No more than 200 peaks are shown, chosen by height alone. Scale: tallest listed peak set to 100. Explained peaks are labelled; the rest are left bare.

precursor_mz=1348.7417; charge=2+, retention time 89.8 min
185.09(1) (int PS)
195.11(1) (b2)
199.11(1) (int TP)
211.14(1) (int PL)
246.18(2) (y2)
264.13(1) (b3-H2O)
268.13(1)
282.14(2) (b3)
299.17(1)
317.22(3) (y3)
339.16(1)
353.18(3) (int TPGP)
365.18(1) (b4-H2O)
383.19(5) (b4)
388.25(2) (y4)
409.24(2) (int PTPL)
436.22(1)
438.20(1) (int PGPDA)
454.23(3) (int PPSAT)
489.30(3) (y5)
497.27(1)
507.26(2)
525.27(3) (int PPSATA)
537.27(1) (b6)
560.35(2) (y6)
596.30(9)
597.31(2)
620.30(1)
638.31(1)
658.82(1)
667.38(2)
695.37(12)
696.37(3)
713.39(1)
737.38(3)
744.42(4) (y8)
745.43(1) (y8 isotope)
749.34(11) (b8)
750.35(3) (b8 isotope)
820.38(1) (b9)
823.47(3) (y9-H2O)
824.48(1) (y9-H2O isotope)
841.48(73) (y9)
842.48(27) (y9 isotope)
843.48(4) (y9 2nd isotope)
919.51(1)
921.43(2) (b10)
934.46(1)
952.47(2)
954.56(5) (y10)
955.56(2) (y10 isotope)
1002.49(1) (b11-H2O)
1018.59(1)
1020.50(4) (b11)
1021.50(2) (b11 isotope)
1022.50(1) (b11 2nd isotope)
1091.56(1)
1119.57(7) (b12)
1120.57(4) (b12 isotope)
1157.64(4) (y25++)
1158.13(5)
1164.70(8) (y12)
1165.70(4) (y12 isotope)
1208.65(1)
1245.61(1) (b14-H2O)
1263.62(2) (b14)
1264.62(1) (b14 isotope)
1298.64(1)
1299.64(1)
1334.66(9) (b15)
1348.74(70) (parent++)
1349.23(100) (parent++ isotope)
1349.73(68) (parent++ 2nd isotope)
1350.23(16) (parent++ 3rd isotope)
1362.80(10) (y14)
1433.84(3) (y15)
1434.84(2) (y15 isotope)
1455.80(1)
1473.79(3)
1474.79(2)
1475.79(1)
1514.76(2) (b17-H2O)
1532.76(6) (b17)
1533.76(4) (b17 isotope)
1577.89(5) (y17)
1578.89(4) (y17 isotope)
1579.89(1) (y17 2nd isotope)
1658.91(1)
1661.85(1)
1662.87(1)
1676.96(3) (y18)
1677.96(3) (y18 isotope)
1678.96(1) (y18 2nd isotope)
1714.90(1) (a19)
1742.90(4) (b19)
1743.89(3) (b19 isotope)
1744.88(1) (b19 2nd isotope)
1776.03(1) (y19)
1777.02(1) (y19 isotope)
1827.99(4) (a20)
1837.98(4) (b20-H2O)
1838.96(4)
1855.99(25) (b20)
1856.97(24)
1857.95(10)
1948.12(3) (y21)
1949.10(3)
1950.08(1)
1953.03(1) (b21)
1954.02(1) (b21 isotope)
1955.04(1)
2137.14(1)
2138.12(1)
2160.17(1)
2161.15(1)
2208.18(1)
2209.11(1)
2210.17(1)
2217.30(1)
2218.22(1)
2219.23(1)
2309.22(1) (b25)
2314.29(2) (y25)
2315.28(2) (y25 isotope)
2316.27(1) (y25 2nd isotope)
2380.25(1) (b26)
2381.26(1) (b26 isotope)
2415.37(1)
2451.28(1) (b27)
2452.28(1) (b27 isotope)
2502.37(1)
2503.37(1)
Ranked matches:
1. PPSTPGPDATVVGSAPTPLLPPSATAAVK (confidence 90%)
Calculated mass: 2695.4432 Da; Error: +9.5 ppm; Share of listed intensity explained: 84%; Source protein: KH domain-containing, RNA-binding, signal transduction-associated protein 1 (Khdrbs1, Q60749); Position in protein: 68-96; Organism: Mus musculus; Specificity: one end was not made by the enzyme; Order taken from the database: P5-G6, P7-D8, G13-S14, P16-T17, P18-L19, P22-S23, V28-K29

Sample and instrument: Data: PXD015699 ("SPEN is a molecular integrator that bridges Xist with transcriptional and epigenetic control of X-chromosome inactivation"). This one is from Mus musculus. Experimental condition: material: nuclear extract; extract: GFP-trap immunoprecipitate. The protease here was trypsin. Instrument: Q Exactive HF-X; fragmentation: HCD.